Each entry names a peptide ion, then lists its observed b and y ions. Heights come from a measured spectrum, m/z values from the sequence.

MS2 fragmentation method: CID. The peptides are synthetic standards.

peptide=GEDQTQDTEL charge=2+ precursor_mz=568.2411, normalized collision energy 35
187.07	1	b(2)
261.14	14	y(2)
302.10	3	b(3)
362.19	8	y(3)
430.16	19	b(4)
477.22	55	y(4)
531.20	11	b(5)
605.28	10	y(5)
659.26	33	b(6)
706.33	21	y(6)
774.29	7	b(7)
834.38	2	y(7)
875.34	100	b(8)
949.41	3	y(8)
1004.38	18	b(9)

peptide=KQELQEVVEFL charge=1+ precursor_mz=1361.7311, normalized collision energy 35
386.20	1	b(3)
408.21	1	y(3)
499.29	2	b(4)
507.28	1	y(4)
606.35	1	y(5)
627.35	5	b(5)
735.39	1	y(6)
756.39	10	b(6)
855.46	32	b(7)
863.45	1	y(7)
954.53	52	b(8)
976.53	1	y(8)
1083.57	64	b(9)
1105.58	1	y(9)
1230.64	100	b(10)
1233.64	2	y(10)

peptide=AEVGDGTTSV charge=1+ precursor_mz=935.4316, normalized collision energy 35
300.16	2	b(3)
306.17	1	y(3)
357.18	3	b(4)
407.21	1	y(4)
464.24	8	y(5)
472.20	11	b(5)
529.23	10	b(6)
579.26	10	y(6)
630.27	40	b(7)
636.28	65	y(7)
731.32	53	b(8)
735.35	100	y(8)
818.35	58	b(9)
864.39	2	y(9)

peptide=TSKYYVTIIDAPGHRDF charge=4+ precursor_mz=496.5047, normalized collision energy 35
159.09	1	b(3)^2
166.09	5	y(1)
189.09	1	b(2)
211.10	1	y(5)^3
219.11	1	y(3)^2
240.63	1	b(4)^2
243.45	1	y(6)^3
267.13	1	y(7)^3
281.11	2	y(2)
287.64	2	y(4)^2
305.48	1	y(8)^3
316.15	1	y(5)^2
317.18	3	b(3)
322.16	1	b(5)^2
343.17	10	y(9)^3
364.68	8	y(6)^2
371.69	10	b(6)^2
380.86	14	y(10)^3
400.20	23	y(7)^2
414.55	31	y(11)^3
422.22	14	b(7)^2
447.57	5	y(12)^3
457.71	27	y(8)^2
478.76	17	b(8)^2
480.25	5	b(4)
501.92	1	y(13)^3
514.25	100	y(9)^2
516.27	1	b(14)^3
535.30	6	b(9)^2
556.28	1	y(14)^3
568.30	1	b(15)^3
570.79	32	y(10)^2
574.27	2	y(4)
592.81	5	b(10)^2
598.98	6	y(15)^3
606.64	7	b(16)^3
621.32	40	y(11)^2
627.99	2	y(16)^3
628.33	5	b(11)^2
631.29	2	y(5)
643.31	6	b(5)
670.85	2	y(12)^2
705.37	1	b(13)^2
728.35	4	y(6)
742.38	11	b(6)
799.38	2	y(7)
833.91	1	y(14)^2
843.42	8	b(7)
909.46	1	b(16)^2
914.41	1	y(8)
956.51	4	b(8)
1027.50	1	y(9)

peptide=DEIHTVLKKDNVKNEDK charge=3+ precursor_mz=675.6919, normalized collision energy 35
196.09	1	y(3)^2
245.08	13	b(2)
248.11	1	b(4)^2
253.12	1	y(4)^2
262.14	16	y(2)
298.64	1	b(5)^2
317.16	1	y(5)^2
348.17	1	b(6)^2
358.16	3	b(3)
391.18	2	y(3)
404.71	1	b(7)^2
423.72	6	y(7)^2
481.23	7	y(8)^2
495.22	16	b(4)
505.23	14	y(4)
545.28	38	y(9)^2
590.32	15	b(10)^2
596.27	14	b(5)
609.33	10	y(10)^2
633.32	32	y(5)
647.34	10	b(11)^2
665.87	17	y(11)^2
695.34	12	b(6)
696.88	11	b(12)^2
715.40	27	y(12)^2
732.39	7	y(6)
760.93	14	b(13)^2
765.93	53	y(13)^2
808.42	22	b(7)
817.95	15	b(14)^2
834.46	100	y(14)^2
846.43	23	y(7)
882.47	61	b(15)^2
891.00	17	y(15)^2
936.51	7	b(8)
939.98	96	b(16)^2
955.52	1	y(16)^2
961.46	23	y(8)
1064.61	3	b(9)
1089.55	9	y(9)
1179.64	4	b(10)
1217.65	2	y(10)
1293.68	1	b(11)
1330.73	1	y(11)
1392.75	1	b(12)
1429.80	1	y(12)
1520.84	1	b(13)
1530.85	1	y(13)
1667.91	1	y(14)

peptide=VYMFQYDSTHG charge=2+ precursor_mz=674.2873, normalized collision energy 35
213.10	5	y(2)
258.61	1	y(5)^2
263.14	46	b(2)
314.15	7	y(3)
340.14	4	y(6)^2
394.18	34	b(3)
401.18	22	y(4)
404.17	2	y(7)^2
516.20	34	y(5)
541.25	20	b(4)
543.22	79	y(9)^2
624.75	24	y(10)^2
636.77	56	b(10)^2
679.27	7	y(6)
807.33	47	y(7)
832.37	14	b(6)
947.40	18	b(7)
954.40	100	y(8)
1034.43	2	b(8)
1085.44	90	y(9)
1248.50	3	y(10)

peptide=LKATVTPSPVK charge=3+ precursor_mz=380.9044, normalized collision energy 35
121.60	1	b(2)^2
123.59	1	y(2)^2
147.11	1	y(1)
157.12	1	b(3)^2
172.12	1	y(3)^2
215.64	2	y(4)^2
242.19	2	b(2)
246.18	1	y(2)
264.16	74	y(5)^2
307.70	88	b(6)^2
313.22	1	b(3)
314.69	18	y(6)^2
343.23	5	y(3)
356.22	1	b(7)^2
364.22	1	y(7)^2
399.74	2	b(8)^2
414.27	2	b(4)
414.74	2	y(8)^2
430.27	4	y(4)
448.27	1	b(9)^2
450.26	2	y(9)^2
497.80	5	b(10)^2
513.34	16	b(5)
514.31	7	y(10)^2
527.32	100	y(5)
614.39	23	b(6)
628.37	5	y(6)
711.44	1	b(7)
727.43	1	y(7)
798.47	1	b(8)